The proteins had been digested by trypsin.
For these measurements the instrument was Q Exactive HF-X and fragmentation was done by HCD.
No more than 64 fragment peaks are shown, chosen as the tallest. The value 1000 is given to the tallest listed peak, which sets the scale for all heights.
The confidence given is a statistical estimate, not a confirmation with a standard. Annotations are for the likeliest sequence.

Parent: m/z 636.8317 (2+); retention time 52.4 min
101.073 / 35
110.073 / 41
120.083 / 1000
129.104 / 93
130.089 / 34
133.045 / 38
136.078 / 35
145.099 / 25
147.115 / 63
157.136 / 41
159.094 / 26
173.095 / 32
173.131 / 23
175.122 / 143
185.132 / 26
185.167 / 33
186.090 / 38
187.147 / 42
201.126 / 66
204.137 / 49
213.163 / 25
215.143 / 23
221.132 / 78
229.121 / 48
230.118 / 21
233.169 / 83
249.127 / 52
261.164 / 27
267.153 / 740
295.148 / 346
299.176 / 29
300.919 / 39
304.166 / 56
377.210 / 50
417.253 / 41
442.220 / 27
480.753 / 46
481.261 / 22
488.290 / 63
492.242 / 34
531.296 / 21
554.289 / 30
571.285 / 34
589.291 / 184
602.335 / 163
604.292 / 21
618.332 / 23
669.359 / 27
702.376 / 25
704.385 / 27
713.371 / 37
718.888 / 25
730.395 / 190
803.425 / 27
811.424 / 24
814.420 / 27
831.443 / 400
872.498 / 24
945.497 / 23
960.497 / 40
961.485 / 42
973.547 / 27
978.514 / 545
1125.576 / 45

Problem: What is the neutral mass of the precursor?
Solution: Result 1271.649 Da; calc: (m/z − 1.00728) × 2.

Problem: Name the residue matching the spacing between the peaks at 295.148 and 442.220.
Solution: The step is 147.072; phenylalanine (F) has residue mass 147.068 and matches it.

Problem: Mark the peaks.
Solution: y1 175.122, y2 304.166, y3 417.253, y4 488.290, y5 602.335, y6 730.395, y7 831.443, y8 978.514, y9 1125.576, b2 295.148, b3 442.220, y6-NH3 713.371, y7-NH3 814.420, y8-H2O 960.497, y8-NH3 961.485, y8-H2O 2+ 480.753, y9-H2O 2+ 554.289, a2 267.153, internal AL-CO 157.136, internal AL 185.132, internal NA 186.090, internal FT-CO 221.132, internal TQ 230.118, internal FT 249.127, internal NAL 299.176, immonium Q 101.073, immonium F 120.083

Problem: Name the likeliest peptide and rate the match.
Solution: FFFTQNALER
Confidence: almost certain
Apparently also in the isolation window: LFTFHADIC[+57.0215]TLPDTEK, 3+, precursor 636.66. Ions: y1 147.115, b2 261.164, y3 377.210, y5 589.291, y6 702.376, y7 803.425, b8 945.497